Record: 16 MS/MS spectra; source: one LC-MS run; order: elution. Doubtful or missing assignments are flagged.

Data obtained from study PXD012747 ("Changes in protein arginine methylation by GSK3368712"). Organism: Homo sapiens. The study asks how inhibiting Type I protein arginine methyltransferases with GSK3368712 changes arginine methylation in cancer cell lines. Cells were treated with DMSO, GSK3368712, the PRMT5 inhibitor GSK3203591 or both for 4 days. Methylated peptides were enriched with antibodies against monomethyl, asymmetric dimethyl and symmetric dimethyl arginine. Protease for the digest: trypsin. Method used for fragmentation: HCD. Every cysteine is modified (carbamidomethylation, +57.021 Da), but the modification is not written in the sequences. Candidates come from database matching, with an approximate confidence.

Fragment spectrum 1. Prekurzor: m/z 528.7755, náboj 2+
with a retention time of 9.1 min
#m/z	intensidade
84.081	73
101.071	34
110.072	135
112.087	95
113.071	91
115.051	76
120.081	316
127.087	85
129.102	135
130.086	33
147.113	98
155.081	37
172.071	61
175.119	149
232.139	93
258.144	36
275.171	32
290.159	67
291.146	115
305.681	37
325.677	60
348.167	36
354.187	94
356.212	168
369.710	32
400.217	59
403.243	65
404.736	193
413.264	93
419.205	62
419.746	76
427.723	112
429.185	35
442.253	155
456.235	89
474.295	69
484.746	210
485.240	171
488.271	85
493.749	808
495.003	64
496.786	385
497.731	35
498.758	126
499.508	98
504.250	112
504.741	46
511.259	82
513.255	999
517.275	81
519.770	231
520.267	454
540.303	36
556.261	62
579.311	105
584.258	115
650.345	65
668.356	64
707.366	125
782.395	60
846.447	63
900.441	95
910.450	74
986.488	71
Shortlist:
1. GGGFGAHGR[+28.0313]GR (confidence 70%)
Measured neutral mass: 1055.536 Da
Peak assignments:
  175.119 y1
  232.139 y2
  305.681 y5++
  369.710 y7++
  115.051 b2
  172.071 b3
  584.258 b7
  429.185 b6-H2O
  556.261 a7
  519.770 prec-H2O++
  520.267 prec-NH3++
  110.072 imm(H)
  112.087 imm(R-NH3)
  120.081 imm(F)

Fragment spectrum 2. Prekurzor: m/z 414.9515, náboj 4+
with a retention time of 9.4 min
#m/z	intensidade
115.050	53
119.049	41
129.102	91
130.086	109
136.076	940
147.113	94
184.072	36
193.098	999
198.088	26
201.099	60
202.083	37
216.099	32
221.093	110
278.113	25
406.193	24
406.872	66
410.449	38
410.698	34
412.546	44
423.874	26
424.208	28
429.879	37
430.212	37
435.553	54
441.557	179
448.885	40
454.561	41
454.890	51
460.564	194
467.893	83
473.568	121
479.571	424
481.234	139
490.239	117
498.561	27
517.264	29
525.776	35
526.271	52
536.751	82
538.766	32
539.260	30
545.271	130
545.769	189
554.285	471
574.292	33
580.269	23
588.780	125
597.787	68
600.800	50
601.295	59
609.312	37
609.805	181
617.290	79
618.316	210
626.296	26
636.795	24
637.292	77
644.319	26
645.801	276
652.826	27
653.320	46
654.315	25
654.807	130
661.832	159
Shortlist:
1. GYGGSQGGGRGR[+28.0313]GGYDK (confidence 20%)
2. GYGGSQGGGR[+28.0313]GRGGYDK (confidence 15%)
These differ only in where the modification sits.
Measured neutral mass: 1655.777 Da
Peak assignments (best match):
  147.113 y1
  525.776 y10++
  554.285 y11++
  618.316 y12++
  412.546 y12+++
  661.832 y13++
  441.557 y13+++
  460.564 y14+++
  479.571 y15+++
  221.093 b2
  278.113 b3
  129.102 y1-H2O
  130.086 y1-NH3
  517.264 y10-NH3++
  545.769 y11-NH3++
  609.312 y12-H2O++
  609.805 y12-NH3++
  652.826 y13-H2O++
  653.320 y13-NH3++
  193.098 a2
  410.449 prec-H2O++++
  410.698 prec-NH3++++
  115.050 internal GG
  184.072 internal GGS-H2O
  198.088 internal SQ-H2O
  202.083 internal GGS
  216.099 internal SQ
  136.076 imm(Y)

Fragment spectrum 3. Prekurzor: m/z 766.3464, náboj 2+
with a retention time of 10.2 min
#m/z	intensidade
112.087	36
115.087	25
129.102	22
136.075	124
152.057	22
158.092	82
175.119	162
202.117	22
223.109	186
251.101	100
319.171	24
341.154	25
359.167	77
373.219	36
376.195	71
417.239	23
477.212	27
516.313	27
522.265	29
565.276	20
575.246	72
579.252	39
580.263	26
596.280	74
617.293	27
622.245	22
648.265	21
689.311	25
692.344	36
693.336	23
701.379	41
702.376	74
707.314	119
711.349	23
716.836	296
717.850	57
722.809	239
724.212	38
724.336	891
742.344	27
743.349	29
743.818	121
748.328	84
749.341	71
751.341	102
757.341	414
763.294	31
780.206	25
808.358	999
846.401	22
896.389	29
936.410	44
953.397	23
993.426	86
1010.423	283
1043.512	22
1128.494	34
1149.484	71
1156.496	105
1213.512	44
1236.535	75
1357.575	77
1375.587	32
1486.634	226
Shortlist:
1. SYSR[+28.0313]GGGDQGYGSGR (confidence 85%)
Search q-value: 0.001
Measured neutral mass: 1530.678 Da
Order not fixed by the main ion series: S1-Y2, S3-R4, S13-G14
Peak assignments:
  175.119 y1
  319.171 y3
  376.195 y4
  596.280 y6
  724.336 y7
  896.389 y9
  953.397 y10
  477.212 y10++
  1010.423 y11
  251.101 b2
  522.265 b4
  693.336 b7
  808.358 b8
  936.410 b9
  993.426 b10
  1156.496 b11
  1213.512 b12
  1357.575 b14
  158.092 y1-NH3
  359.167 y4-NH3
  579.252 y6-NH3
  707.314 y7-NH3
  223.109 a2
  757.341 prec-H2O++
  112.087 imm(R-NH3)
  136.075 imm(Y)

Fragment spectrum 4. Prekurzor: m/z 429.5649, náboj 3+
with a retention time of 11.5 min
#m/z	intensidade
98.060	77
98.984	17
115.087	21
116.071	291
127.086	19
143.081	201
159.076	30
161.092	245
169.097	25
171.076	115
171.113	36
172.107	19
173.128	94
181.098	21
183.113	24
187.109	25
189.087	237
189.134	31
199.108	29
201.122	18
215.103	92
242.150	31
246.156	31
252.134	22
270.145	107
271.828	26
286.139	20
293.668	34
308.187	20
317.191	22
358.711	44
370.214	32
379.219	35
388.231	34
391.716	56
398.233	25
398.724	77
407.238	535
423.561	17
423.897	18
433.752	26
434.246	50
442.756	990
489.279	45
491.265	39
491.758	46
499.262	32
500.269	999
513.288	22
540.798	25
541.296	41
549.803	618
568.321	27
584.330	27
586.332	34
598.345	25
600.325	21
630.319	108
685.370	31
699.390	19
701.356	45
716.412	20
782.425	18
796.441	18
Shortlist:
1. STVDAPTAAGR[+14.0157]GR[+14.0157] (confidence 65%)
Measured neutral mass: 1285.673 Da
Peak assignments:
  189.134 y1
  246.156 y2
  308.187 y6++
  716.412 y7
  358.711 y7++
  407.238 y8++
  442.756 y9++
  500.269 y10++
  549.803 y11++
  600.325 y12++
  189.087 b2
  172.107 y1-NH3
  598.345 y6-NH3
  699.390 y7-NH3
  796.441 y8-NH3
  398.233 y8-H2O++
  398.724 y8-NH3++
  433.752 y9-H2O++
  434.246 y9-NH3++
  491.265 y10-H2O++
  491.758 y10-NH3++
  540.798 y11-H2O++
  541.296 y11-NH3++
  171.076 b2-H2O
  270.145 b3-H2O
  161.092 a2
  423.561 prec-H2O+++
  115.087 internal AA-CO
  143.081 internal AA
  169.097 internal AP
  171.113 internal PT-CO
  173.128 internal TV-CO
  181.098 internal PT-H2O
  183.113 internal TV-H2O
  187.109 internal VD-CO
  199.108 internal PT
  201.122 internal TV
  215.103 internal VD
  286.139 internal VDA
  568.321 internal PTAAGR[+14.0157]
  423.897 prec-H2O+++ M+1

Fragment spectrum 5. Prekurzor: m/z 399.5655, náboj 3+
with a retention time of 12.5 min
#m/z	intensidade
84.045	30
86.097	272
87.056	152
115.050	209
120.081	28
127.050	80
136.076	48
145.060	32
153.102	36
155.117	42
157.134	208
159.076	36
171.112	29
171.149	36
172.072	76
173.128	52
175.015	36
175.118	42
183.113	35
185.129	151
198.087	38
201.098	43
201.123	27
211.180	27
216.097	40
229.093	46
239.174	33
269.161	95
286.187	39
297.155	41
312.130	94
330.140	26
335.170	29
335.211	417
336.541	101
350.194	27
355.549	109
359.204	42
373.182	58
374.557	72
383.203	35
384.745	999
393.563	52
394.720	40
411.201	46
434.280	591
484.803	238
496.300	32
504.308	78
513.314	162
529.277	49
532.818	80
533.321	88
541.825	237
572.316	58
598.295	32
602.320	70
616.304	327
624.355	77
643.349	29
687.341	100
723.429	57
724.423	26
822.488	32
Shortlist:
1. GGGGTVVGAPR[+28.0313]GR[+28.0313] (confidence 65%)
Measured neutral mass: 1195.675 Da
Peak assignments:
  335.211 y6++
  384.745 y7++
  434.280 y8++
  484.803 y9++
  513.314 y10++
  541.825 y11++
  115.050 b2
  172.072 b3
  229.093 b4
  330.140 b5
  504.308 y10-H2O++
  532.818 y11-H2O++
  312.130 b5-H2O
  411.201 b6-H2O
  87.056 a2
  201.098 a4
  393.563 prec-H2O+++
  159.076 internal GT
  173.128 internal TV-CO
  183.113 internal TV-H2O
  198.087 internal GGT-H2O
  201.123 internal TV
  216.097 internal GGT
  533.321 y11-H2O++ M+1

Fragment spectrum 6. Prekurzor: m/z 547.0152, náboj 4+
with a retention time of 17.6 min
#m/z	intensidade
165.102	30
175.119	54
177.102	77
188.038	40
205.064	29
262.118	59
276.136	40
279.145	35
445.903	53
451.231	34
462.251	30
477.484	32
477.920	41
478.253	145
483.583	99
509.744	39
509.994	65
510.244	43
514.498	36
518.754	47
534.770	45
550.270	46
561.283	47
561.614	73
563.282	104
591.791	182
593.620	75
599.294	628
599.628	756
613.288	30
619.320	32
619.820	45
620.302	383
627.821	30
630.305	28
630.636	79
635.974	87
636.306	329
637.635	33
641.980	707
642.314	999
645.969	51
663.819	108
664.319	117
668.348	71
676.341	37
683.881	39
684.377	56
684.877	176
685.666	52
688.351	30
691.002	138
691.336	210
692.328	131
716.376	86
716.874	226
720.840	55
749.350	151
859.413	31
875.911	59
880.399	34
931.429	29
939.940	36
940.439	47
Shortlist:
1. GGFQNR[+28.0313]GGGSGGGGNYR[+28.0313]GGFNR (confidence 85%)
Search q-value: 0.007
Measured neutral mass: 2184.032 Da
Order not fixed by the main ion series: G14-R17, G18-N21
Peak assignments:
  175.119 y1
  550.270 y5
  534.770 y9++
  563.282 y10++
  591.791 y11++
  620.302 y12++
  663.819 y13++
  692.328 y14++
  720.840 y15++
  749.350 y16++
  561.283 y17+++
  599.294 y18+++
  641.980 y19+++
  691.002 y20+++
  262.118 b3
  688.351 b6
  859.413 b9
  939.940 b20-H2O++
  940.439 b20-NH3++
  561.614 y17+++ M+1
  599.628 y18+++ M+1
  642.314 y19+++ M+1
  664.319 y13++ M+1
  691.336 y20+++ M+1

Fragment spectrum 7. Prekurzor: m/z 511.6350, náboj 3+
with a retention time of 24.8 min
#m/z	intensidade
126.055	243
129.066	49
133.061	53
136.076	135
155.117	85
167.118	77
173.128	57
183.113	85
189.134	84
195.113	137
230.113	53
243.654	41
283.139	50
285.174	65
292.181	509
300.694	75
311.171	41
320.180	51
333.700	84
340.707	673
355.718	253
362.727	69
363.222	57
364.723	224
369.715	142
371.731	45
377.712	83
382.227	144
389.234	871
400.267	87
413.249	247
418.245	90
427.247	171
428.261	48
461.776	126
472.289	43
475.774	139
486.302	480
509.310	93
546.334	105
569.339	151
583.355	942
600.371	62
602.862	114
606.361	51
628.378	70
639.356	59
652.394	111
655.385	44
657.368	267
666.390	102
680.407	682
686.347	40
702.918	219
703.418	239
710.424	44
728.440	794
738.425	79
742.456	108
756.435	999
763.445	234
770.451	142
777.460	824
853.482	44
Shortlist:
1. GATVTR[+14.0157]GVPPPPTVR[+14.0157] (confidence 85%)
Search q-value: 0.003
Measured neutral mass: 1531.883 Da
Order not fixed by the main ion series: G1-A2, T5-G7, P12-V14
Peak assignments:
  189.134 y1
  486.302 y4
  243.654 y4++
  583.355 y5
  292.181 y5++
  680.407 y6
  340.707 y6++
  777.460 y7
  389.234 y7++
  602.862 y11++
  652.394 y12++
  702.918 y13++
  129.066 b2
  230.113 b3
  657.368 b7
  756.435 b8
  853.482 b9
  427.247 b9++
  475.774 b10++
  311.171 b4-H2O
  639.356 b7-H2O
  320.180 b7-H2O++
  369.715 b8-H2O++
  418.245 b9-H2O++
  728.440 a8
  167.118 internal PP-CO
  195.113 internal PP
  428.261 internal VTR[+14.0157]G
  472.289 internal TVTR[+14.0157]
  703.418 y13++ M+1

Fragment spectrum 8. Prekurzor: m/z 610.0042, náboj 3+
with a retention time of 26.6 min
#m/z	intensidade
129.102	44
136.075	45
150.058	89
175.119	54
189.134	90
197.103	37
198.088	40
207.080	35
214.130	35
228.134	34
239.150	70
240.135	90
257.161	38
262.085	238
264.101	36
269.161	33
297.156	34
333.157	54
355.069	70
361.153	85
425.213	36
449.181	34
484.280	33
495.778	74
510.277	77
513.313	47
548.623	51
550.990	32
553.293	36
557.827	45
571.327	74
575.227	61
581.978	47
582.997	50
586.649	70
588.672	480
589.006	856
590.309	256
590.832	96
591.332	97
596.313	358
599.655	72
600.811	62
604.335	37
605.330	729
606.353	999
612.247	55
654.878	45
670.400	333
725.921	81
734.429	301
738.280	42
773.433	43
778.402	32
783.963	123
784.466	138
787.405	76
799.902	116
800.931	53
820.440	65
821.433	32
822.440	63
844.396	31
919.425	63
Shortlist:
1. GGM[+15.9949]VQKPGFGVGR[+28.0313]GLAPR (confidence 35%)
Measured neutral mass: 1826.991 Da
Peak assignments:
  175.119 y1
  513.313 y5
  257.161 y5++
  557.827 y11++
  606.353 y12++
  670.400 y13++
  734.429 y14++
  783.963 y15++
  262.085 b3
  361.153 b4
  725.921 y14-NH3++
  198.088 b3-CH4SO
  297.156 b4-CH4SO
  425.213 b5-CH4SO
  333.157 a4
  588.672 prec-CH4SO+++
  604.335 prec-NH3+++
  589.006 prec-CH4SO+++ M+1
  784.466 y15++ M+1

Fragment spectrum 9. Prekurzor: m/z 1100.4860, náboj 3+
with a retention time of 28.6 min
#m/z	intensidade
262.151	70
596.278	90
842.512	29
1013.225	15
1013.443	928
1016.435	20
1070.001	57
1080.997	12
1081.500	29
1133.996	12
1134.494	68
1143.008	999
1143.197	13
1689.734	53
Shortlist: no reliable match
Measured neutral mass: 3298.436 Da

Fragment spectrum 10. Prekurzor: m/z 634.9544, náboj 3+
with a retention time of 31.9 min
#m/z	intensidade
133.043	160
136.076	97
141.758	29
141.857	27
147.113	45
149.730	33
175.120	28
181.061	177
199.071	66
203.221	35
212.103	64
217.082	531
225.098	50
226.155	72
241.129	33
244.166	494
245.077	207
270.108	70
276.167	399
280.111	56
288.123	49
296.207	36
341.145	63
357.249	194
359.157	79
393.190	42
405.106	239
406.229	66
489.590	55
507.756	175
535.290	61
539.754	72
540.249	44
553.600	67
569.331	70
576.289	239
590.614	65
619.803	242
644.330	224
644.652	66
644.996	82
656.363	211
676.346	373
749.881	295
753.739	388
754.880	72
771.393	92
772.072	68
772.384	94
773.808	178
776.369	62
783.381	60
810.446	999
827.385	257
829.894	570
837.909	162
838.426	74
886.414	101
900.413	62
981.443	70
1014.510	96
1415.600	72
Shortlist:
1. N[+0.9840]ECFLSHKDDSPDLPK (confidence 98%)
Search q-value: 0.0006
Measured neutral mass: 1901.841 Da
Order not fixed by the main ion series: N1-E2, P12-D13
Peak assignments:
  147.113 y1
  244.166 y2
  357.249 y3
  569.331 y5
  656.363 y6
  771.393 y7
  886.414 y8
  1014.510 y9
  507.756 y9++
  576.289 y10++
  619.803 y11++
  676.346 y12++
  749.881 y13++
  829.894 y14++
  553.600 y14+++
  245.077 b2
  405.106 b3
  773.808 b13++
  226.155 y2-H2O
  276.167 y5-H2O++
  217.082 a2
  225.098 internal SH
  359.157 internal KDD
  133.043 imm(C(cam))

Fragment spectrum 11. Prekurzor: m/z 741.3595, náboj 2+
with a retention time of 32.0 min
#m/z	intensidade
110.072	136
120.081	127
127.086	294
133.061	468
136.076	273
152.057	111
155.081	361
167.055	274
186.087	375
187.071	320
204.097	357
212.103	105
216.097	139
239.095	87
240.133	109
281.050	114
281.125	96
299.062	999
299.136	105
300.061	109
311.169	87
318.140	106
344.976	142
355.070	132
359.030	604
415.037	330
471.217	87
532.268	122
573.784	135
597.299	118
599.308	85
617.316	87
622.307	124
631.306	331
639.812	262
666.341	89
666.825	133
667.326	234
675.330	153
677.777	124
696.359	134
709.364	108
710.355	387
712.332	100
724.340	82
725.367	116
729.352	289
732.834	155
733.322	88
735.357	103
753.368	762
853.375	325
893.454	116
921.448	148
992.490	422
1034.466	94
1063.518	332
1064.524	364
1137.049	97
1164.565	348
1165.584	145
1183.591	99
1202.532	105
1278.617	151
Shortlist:
1. GPGSGFLHPAAATNAN (confidence 99%)
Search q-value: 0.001
Measured neutral mass: 1480.704 Da
Order not fixed by the main ion series: G1-P2, G5-H8, P9-A10
Peak assignments:
  133.061 y1
  204.097 y2
  318.140 y3
  729.352 y8
  1183.591 y12
  155.081 b2
  212.103 b3
  299.136 b4
  753.368 b8
  921.448 b10
  992.490 b11
  1063.518 b12
  532.268 b12++
  1164.565 b13
  1278.617 b14
  639.812 b14++
  675.330 b15++
  186.087 y2-H2O
  187.071 y2-NH3
  712.332 y8-NH3
  1165.584 y12-H2O
  281.125 b4-H2O
  735.357 b8-H2O
  573.784 b13-H2O++
  631.306 b14-NH3++
  666.825 b15-NH3++
  127.086 a2
  725.367 a8
  893.454 a10
  732.834 prec-NH3++
  216.097 internal TN
  240.133 internal PAA
  311.169 internal PAAA
  110.072 imm(H)
  120.081 imm(F)
  1064.524 b12 M+1

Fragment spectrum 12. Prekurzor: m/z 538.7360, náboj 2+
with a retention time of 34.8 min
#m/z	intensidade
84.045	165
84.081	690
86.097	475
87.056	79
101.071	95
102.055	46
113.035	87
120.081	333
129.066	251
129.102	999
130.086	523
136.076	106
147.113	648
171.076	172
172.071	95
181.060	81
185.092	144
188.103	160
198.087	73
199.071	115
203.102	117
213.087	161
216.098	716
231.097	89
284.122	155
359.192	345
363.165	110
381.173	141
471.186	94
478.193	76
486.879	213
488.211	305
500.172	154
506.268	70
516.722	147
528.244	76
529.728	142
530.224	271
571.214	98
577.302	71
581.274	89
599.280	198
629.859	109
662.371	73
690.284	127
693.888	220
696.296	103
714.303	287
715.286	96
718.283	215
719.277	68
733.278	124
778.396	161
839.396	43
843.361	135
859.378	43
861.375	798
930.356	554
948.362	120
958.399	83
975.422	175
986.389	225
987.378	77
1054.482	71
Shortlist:
1. TNFDAFPDK with a sodium ion in place of a proton (+21.982 Da) (unlocalised) (confidence 90%)
Measured neutral mass: 1075.457 Da
Peak assignments:
  147.113 y1
  359.192 y3
  506.268 y4
  577.302 y5
  714.303 y6
  861.375 y7
  975.422 y8
  488.211 y8++
  216.098 b2
  363.165 b3
  500.172 b4
  571.214 b5
  718.283 b6
  930.356 b8
  129.102 y1-H2O
  130.086 y1-NH3
  696.296 y6-H2O
  843.361 y7-H2O
  958.399 y8-NH3
  198.087 b2-H2O
  199.071 b2-NH3
  188.103 a2
  690.284 a6
  529.728 prec-H2O++
  530.224 prec-NH3++
  185.092 internal PD-CO
  213.087 internal PD
  84.081 imm(K-NH3)
  87.056 imm(N)
  120.081 imm(F)

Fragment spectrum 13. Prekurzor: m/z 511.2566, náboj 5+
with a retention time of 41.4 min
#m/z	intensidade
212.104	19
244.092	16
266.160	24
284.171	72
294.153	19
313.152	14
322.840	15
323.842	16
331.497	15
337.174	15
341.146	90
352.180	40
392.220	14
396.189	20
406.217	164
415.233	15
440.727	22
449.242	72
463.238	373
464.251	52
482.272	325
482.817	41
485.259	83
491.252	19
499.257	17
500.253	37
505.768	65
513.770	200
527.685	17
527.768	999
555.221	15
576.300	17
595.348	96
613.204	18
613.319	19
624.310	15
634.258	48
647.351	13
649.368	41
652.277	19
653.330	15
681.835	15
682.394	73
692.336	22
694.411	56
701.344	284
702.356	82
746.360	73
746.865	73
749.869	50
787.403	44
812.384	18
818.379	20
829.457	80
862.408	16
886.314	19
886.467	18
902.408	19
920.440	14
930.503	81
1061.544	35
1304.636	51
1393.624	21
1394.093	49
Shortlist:
1. GRGR[+28.0313]GQGNWGPPGGEMTFSIPTHK (confidence 40%)
2. GR[+28.0313]GRGQGNWGPPGGEMTFSIPTHK (confidence 40%)
These differ only in where the modification sits.
Measured neutral mass: 2551.247 Da
Peak assignments (best match):
  284.171 y2
  482.272 y4
  595.348 y5
  682.394 y6
  829.457 y7
  415.233 y7++
  930.503 y8
  1061.544 y9
  624.310 y11++
  1304.636 y12
  701.344 y13++
  749.869 y14++
  500.253 y14+++
  406.217 b8++
  499.257 b9++
  527.768 b10++
  352.180 b10+++
  576.300 b11++
  653.330 b13++
  681.835 b14++
  746.360 b15++
  862.408 b17++
  266.160 y2-H2O
  692.336 y13-H2O++
  212.104 internal PGG
  244.092 internal GGE
  341.146 internal PGGE
  449.242 internal TFSI
  746.865 b15++ M+1

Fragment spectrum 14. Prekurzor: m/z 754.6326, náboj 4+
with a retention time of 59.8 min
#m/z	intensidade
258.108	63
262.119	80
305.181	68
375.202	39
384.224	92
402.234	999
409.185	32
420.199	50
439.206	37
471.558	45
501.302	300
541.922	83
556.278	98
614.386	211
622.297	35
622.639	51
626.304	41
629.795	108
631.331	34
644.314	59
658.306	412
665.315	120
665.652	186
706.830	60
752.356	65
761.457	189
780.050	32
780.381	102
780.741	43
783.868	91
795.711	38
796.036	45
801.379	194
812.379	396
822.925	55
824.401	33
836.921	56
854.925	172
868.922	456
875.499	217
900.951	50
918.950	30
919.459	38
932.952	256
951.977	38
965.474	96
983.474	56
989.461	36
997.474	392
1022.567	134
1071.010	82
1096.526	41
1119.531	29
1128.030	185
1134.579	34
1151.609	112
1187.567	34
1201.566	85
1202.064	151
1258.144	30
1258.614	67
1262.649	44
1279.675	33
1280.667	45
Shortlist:
1. GR[+28.0313]GRGQGNWNM[+15.9949]GPPGGLQEFNFIVPTGK (confidence 40%)
2. GRGR[+28.0313]GQGNWNM[+15.9949]GPPGGLQEFNFIVPTGK (confidence 40%)
These differ only in where the modification sits.
Measured neutral mass: 3014.501 Da
Peak assignments (best match):
  305.181 y3
  402.234 y4
  501.302 y5
  614.386 y6
  761.457 y7
  875.499 y8
  1022.567 y9
  1151.609 y10
  1279.675 y11
  556.278 b10++
  629.795 b11++
  420.199 b11+++
  658.306 b12++
  439.206 b12+++
  706.830 b13++
  471.558 b13+++
  783.868 b15++
  812.379 b16++
  541.922 b16+++
  868.922 b17++
  932.952 b18++
  622.297 b18+++
  997.474 b19++
  665.315 b19+++
  1071.010 b20++
  1128.030 b21++
  752.356 b21+++
  1201.566 b22++
  801.379 b22+++
  384.224 y4-H2O
  1134.579 y10-NH3
  1262.649 y11-NH3
  631.331 y11-H2O++
  258.108 internal QE
  262.119 internal FN
  375.202 internal NFI
  409.185 internal FNF
  665.652 b19+++ M+1
  1202.064 b22++ M+1

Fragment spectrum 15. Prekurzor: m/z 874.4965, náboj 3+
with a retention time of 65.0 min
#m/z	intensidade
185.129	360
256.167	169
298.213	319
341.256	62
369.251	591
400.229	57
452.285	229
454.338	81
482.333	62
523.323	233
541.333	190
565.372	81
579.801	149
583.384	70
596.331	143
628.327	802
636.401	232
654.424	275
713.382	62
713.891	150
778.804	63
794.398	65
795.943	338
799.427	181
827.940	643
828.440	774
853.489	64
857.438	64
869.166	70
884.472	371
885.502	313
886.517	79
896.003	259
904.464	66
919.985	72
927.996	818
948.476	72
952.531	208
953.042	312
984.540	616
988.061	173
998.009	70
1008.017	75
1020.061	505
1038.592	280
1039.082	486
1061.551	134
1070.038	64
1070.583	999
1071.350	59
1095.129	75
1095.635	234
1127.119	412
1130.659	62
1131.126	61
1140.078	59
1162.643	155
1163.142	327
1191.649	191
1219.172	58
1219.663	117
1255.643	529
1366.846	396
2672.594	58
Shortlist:
1. IALALTAISLGTAR[+14.0157]PPPSM[+15.9949]SAAGLAAR[+14.0157] (confidence 90%)
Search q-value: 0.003
Measured neutral mass: 2620.468 Da
Order not fixed by the main ion series: I1-A2, T12-A13, P17-R27
Peak assignments:
  1061.551 y11
  579.801 y12++
  1255.643 y13
  628.327 y13++
  713.382 y14++
  799.427 y16++
  827.940 y17++
  884.472 y18++
  927.996 y19++
  984.540 y20++
  1020.061 y21++
  1070.583 y22++
  1127.119 y23++
  1162.643 y24++
  1219.172 y25++
  185.129 b2
  298.213 b3
  369.251 b4
  482.333 b5
  583.384 b6
  654.424 b7
  1366.846 b14
  1191.649 y13-CH4SO
  596.331 y13-CH4SO++
  795.943 y17-CH4SO++
  896.003 y19-CH4SO++
  988.061 y21-CH4SO++
  1095.129 y23-CH4SO++
  565.372 b6-H2O
  636.401 b7-H2O
  341.256 a4
  454.338 a5
  256.167 internal ALA
  400.229 internal GTAR[+14.0157]
  828.440 y17++ M+1
  1163.142 y24++ M+1
  1219.663 y25++ M+1

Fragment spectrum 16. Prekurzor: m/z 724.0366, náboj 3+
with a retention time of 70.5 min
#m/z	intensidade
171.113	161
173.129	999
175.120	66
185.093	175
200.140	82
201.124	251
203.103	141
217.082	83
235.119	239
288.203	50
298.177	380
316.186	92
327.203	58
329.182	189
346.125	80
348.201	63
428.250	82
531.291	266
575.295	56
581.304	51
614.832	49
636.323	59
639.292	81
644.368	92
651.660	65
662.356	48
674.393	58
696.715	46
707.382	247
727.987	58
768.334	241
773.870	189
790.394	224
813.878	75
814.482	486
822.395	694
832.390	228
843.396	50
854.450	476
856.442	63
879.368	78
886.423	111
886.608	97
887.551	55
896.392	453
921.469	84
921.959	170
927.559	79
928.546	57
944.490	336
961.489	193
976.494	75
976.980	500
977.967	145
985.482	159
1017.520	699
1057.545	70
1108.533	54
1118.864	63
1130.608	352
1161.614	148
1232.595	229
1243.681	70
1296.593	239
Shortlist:
1. TVQVVPHITDAIQEW[+31.9898]VM[+15.9949]R (confidence 85%)
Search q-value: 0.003
Measured neutral mass: 2169.088 Da
Order not fixed by the main ion series: T1-V2, H7-I8, T9-I12, W15-M17
Peak assignments:
  175.120 y1
  639.292 y4
  768.334 y5
  896.392 y6
  1296.593 y10
  773.870 y12++
  822.395 y13++
  921.469 y15++
  201.124 b2
  329.182 b3
  428.250 b4
  575.295 y4-CH4SO
  832.390 y6-CH4SO
  879.368 y6-NH3
  1232.595 y10-CH4SO
  790.394 y13-CH4SO++
  813.878 y13-NH3++
  976.494 y16-H2O++
  976.980 y16-NH3++
  173.129 a2
  327.203 internal VQV
  348.201 internal PHI